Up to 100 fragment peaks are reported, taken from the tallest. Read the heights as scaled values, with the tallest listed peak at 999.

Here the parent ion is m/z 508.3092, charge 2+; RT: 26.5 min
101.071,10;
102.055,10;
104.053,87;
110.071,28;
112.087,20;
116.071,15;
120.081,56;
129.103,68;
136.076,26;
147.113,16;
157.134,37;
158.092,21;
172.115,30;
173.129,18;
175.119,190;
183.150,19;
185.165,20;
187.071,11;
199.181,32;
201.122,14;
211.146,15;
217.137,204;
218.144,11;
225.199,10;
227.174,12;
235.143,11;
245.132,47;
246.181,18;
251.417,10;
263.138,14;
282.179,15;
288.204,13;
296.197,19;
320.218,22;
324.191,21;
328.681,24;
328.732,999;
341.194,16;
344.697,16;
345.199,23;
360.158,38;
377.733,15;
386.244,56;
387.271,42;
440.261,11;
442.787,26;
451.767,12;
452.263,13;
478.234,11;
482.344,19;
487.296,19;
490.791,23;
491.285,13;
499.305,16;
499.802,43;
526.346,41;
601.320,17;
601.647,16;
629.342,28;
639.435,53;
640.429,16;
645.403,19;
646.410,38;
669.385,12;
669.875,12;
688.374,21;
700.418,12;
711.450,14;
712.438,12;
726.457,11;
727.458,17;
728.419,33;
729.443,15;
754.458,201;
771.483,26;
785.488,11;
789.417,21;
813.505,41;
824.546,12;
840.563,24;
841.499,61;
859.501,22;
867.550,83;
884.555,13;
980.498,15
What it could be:
#1 MLDIRVIR (secure)
Modified residues: none
Calculated monoisotopic mass: 1014.6008 Da
Error: +3.0 ppm
Bond coverage: 6 of 7
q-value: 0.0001
Measured neutral mass: 1014.604 Da
Peak labels: 104.053 -> imm(M), 112.087 -> imm(R-NH3), 158.092 -> y1-NH3, 175.119 -> y1, 217.137 -> a2, 245.132 -> b2, 288.204 -> y2, 320.218 -> y5-NH3²⁺, 328.732 -> y5²⁺, 360.158 -> b3, 377.733 -> y6-NH3²⁺, 386.244 -> y6²⁺, 387.271 -> y3, 442.787 -> y7²⁺, 482.344 -> int(IRVI), 499.305 -> precursor-H2O²⁺, 499.802 -> precursor-NH3²⁺, 526.346 -> y4-NH3, 629.342 -> b5, 639.435 -> y5-NH3, 700.418 -> a6, 728.419 -> b6, 754.458 -> y6-NH3, 771.483 -> y6, 813.505 -> a7, 841.499 -> b7, 867.550 -> y7-NH3, 884.555 -> y7

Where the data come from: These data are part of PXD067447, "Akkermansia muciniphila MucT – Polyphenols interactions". The sample was taken from Akkermansia muciniphila ATCC BAA-835. The sample: strain: MucT (ATCC BAA-835); material: cells; medium: basal medium; treatment: vehicle control; time: 12 h. For digestion, trypsin was used. Peptides were fragmented with HCD and the spectra were recorded on Orbitrap Exploris 480.